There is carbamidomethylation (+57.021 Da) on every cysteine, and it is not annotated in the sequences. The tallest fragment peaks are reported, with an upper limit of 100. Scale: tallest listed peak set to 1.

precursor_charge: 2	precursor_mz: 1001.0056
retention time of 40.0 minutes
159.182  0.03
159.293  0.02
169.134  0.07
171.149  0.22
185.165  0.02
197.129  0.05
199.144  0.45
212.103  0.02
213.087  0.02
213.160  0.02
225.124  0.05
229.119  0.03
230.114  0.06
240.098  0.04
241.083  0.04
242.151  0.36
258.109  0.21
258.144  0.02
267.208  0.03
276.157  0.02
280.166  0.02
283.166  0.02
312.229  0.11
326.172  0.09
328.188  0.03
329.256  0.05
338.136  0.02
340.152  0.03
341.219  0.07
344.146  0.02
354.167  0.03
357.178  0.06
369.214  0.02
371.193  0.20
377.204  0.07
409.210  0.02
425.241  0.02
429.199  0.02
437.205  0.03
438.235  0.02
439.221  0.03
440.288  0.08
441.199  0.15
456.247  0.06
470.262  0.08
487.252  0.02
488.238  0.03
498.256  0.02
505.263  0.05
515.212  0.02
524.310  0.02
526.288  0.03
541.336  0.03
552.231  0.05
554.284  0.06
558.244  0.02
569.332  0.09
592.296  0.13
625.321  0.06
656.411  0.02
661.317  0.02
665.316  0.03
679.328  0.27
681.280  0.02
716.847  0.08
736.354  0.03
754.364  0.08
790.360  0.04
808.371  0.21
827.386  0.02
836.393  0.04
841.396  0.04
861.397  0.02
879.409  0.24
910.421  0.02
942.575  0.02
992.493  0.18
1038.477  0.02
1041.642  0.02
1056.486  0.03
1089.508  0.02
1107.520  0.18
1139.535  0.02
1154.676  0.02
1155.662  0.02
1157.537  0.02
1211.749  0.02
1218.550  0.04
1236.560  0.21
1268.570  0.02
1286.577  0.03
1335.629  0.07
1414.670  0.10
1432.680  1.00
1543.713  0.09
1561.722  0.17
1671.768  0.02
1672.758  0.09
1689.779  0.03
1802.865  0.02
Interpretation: VVIQEPVEDLAESSQTEK
Chance of being right: 99%
Theoretical neutral mass: 1999.9950 Da | Cleavages seen: 15 of 17 | Precursor neutral mass: 1999.997 Da | Order not shown by the fragments: E17-K18
Ion assignments: {"276.157": "y2", "377.204": "y3", "505.263": "y4", "592.296": "y5", "679.328": "y6", "808.371": "y7", "879.409": "y8", "992.493": "y9", "1107.520": "y10", "1236.560": "y11", "1335.629": "y12", "1432.680": "y13", "716.847": "y13++", "1561.722": "y14", "1689.779": "y15", "1802.865": "y16", "199.144": "b2", "312.229": "b3", "440.288": "b4", "569.332": "b5", "258.144": "y2-H2O", "487.252": "y4-H2O", "488.238": "y4-NH3", "661.317": "y6-H2O", "790.360": "y7-H2O", "861.397": "y8-H2O", "1089.508": "y10-H2O", "1218.550": "y11-H2O", "1414.670": "y13-H2O", "1543.713": "y14-H2O", "1671.768": "y15-H2O", "1672.758": "y15-NH3", "836.393": "y15-H2O++", "171.149": "a2", "541.336": "a5", "169.134": "int PV-CO", "185.165": "int VI-CO", "197.129": "int PV", "212.103": "int QT-H2O", "213.160": "int VI", "229.119": "int VE", "230.114": "int QT", "240.098": "int QE-H2O", "242.151": "int IQ", "258.109": "int QE", "326.172": "int EPV", "341.219": "int VIQ", "344.146": "int VED", "371.193": "int IQE", "429.199": "int EDLA", "441.199": "int PVED", "470.262": "int VIQE", "554.284": "int PVEDL", "625.321": "int PVEDLA"}

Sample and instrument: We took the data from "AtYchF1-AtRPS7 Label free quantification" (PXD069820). The sample was sourced from Arabidopsis thaliana. Label-free proteomics of Arabidopsis seedlings overexpressing AtYchF1 or AtRPS7 in their respective knockdown mutant backgrounds. Lines expressing interaction-deficient mutant forms are included to assess the functional significance of the YchF1–RPS7 interaction, with Columbia wild type as a control. Sample details: material: whole seedlings; time: 11 days old. Enzyme: trypsin. Acquisition details: instrument Orbitrap Fusion Lumos, fragmentation HCD.